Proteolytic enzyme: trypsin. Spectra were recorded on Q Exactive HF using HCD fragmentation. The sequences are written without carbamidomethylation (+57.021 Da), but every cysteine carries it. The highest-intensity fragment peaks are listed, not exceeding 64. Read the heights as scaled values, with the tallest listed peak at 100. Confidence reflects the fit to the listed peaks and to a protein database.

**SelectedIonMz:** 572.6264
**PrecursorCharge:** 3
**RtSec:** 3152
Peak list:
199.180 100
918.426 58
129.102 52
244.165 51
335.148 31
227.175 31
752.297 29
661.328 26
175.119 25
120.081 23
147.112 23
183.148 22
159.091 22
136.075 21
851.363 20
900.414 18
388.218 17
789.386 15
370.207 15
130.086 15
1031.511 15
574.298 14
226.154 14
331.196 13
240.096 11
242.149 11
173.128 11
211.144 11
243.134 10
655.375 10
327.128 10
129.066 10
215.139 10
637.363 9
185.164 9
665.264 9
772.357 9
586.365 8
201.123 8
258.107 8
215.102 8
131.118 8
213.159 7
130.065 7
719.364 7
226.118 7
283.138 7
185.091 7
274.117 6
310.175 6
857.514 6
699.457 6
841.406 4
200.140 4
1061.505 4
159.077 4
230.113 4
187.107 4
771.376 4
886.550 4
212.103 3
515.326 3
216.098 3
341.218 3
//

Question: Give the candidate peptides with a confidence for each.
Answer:
1) LQQATLPIVSNTDCR (99%)

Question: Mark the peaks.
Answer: y1 (175.12), y2 (335.15), y5 (665.26), y6 (752.30), y7 (851.36), y9 (1061.51), b2 (242.15), b3 (370.21), b6 (655.38), b6-H2O (637.36)